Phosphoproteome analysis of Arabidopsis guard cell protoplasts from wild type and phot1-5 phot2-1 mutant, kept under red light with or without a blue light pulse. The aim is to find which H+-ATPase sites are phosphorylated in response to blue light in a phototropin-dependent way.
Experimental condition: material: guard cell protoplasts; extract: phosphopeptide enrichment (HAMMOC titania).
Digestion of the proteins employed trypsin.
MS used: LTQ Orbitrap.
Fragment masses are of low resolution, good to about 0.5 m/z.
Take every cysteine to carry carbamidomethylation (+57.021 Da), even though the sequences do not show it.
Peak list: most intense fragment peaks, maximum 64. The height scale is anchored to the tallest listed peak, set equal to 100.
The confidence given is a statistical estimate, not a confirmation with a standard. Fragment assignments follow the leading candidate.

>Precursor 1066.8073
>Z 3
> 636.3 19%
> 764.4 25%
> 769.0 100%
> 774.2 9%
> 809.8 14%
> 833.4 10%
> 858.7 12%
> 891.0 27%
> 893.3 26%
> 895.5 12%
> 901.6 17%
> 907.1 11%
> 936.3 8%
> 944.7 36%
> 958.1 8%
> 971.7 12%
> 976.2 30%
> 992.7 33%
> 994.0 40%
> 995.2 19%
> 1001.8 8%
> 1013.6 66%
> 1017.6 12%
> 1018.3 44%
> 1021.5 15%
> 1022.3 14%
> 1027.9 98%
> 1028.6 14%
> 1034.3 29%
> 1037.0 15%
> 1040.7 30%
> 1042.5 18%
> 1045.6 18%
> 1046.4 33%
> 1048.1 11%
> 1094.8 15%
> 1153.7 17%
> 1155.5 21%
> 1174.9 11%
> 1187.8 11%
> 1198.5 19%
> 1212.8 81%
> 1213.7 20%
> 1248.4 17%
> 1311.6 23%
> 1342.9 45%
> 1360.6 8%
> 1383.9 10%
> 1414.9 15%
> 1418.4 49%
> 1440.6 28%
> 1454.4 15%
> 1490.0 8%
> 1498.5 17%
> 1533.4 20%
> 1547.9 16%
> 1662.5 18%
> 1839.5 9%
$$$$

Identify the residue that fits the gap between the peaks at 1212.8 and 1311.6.
With a residue mass of 99.1, valine (V) matches the gap of 98.8.

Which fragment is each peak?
{"y6": 636.3, "y7": 764.4, "y9": 992.7, "y10": 1155.5, "y11": 1212.8, "y12": 1311.6, "y14(2+)": 769.0, "y15(2+)": 833.4, "y16(2+)": 891.0, "y18(2+)": 976.2, "y19(2+)": 1040.7, "y21(2+)": 1153.7, "y24(2+)": 1342.9, "b8": 893.3, "b11": 1248.4, "b13": 1418.4, "b14": 1533.4, "b15": 1662.5, "b17(2+)": 944.7, "b18(2+)": 994.0, "b26(2+)": 1440.6, "b27(2+)": 1498.5, "b10-H3PO4": 1021.5, "b17-H3PO4(2+)": 895.5, "b19-H2O(2+)": 1013.6, "precursor-H3PO4(3+)": 1034.3, "y11 isotope": 1213.7}

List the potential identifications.
SLANES[Phospho]PNPEEGIDEPQVGYEVQGFIDGK
Confidence: 90%
Other candidates: S[Phospho]LANESPNPEEGIDEPQVGYEVQGFIDGK (confidence 10%)

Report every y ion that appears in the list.
y6, y7, y9, y10, y11, y12, y14, y15, y16, y18, y19, y21 and y24.

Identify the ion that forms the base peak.
You are looking at y14(2+) at m/z 769.0, which corresponds to the last 14 residues (PQVGYEVQGFIDGK), charge 2+.

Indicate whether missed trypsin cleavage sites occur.
Count: 0.